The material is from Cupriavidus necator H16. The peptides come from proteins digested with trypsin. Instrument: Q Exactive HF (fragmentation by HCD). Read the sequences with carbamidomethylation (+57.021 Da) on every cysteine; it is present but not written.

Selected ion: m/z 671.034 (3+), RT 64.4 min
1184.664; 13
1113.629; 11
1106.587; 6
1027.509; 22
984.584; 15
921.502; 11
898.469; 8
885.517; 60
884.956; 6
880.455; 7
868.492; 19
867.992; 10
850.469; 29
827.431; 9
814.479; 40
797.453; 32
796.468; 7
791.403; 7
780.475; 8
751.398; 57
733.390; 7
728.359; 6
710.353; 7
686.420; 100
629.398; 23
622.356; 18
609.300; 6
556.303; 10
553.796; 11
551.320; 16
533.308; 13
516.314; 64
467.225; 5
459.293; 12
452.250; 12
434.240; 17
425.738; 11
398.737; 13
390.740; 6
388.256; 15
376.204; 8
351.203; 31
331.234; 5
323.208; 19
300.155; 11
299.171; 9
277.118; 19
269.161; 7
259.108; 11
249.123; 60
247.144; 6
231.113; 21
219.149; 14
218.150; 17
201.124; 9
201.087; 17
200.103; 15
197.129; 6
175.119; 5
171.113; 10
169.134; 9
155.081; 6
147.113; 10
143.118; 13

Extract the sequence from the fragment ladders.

The precursor is at m/z 671.034, its charge is 3+, and its neutral mass is 2010.080 Da.

y ions: C-terminus first, starting mass water plus a proton (19.018):
y1 147.113: +128.095 = K
y2 218.150: +71.037 = A
y3 331.234: +113.084 = L/I
y4 388.256: +57.022 = G
y5 459.293: +71.037 = A
y6 516.314: +57.021 = G
y7 629.398: +113.084 = L/I
y8 686.420: +57.022 = G
y9 814.479: +128.059 = Q
y10 885.517: +71.038 = A
y11 984.584: +99.067 = V
y12 1113.629: +129.045 = E
y13 1184.664: +71.035 = A
Delta (MH+ - last y): 826.42 = a gap, left open

b series (read from the N-terminus; start 1.007, a proton):
b2 277.118: +276.111 = perhaps E + F (order unknown)
b ion 728.359: +451.241 = a gap, left open
b ion 827.431: +99.072 = V
b ion 898.469: +71.038 = A
b ion 1027.509: +129.040 = E

What the steps support is <276.111><451.241>VAEVAQGLGAGLAK; they leave the rest open. Any L could be I.

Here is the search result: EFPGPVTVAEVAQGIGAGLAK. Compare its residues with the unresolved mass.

The gap of 276.111 is EF, calculated 276.111.
The gap of 451.241 is PGPVT, calculated 451.243.
Peptide mass: 2010.079 Da (calculated).

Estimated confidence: 0.99
Ions assigned:
- int(VA-CO), 143.118
- y(1)+, 147.113
- int(PG), 155.081
- int(PV-CO), 169.134
- int(VA), 171.113
- int(PV), 197.129
- int(AQ), 200.103
- int(AE), 201.087
- y(2)-NH3+, 201.124
- y(2)+, 218.150
- a(2)+, 249.123
- b(2)-H2O+, 259.108
- b(2)+, 277.118
- int(VAQ), 299.171
- int(VAE), 300.155
- y(3)+, 331.234
- int(PGPV), 351.203
- y(4)+, 388.256
- int(PGPVT), 452.250
- y(5)+, 459.293
- y(6)+, 516.314
- int(PGPVTV), 551.320
- b(6)-H2O+, 609.300
- y(7)+, 629.398
- y(8)+, 686.420
- b(7)-H2O+, 710.353
- b(7)+, 728.359
- y(9)-NH3+, 797.453
- y(9)+, 814.479
- b(8)+, 827.431
- y(19)++, 867.992
- y(10)-NH3+, 868.492
- b(9)-H2O+, 880.455
- y(10)+, 885.517
- b(9)+, 898.469
- y(11)+, 984.584
- b(10)+, 1027.509
- y(12)+, 1113.629
- y(13)+, 1184.664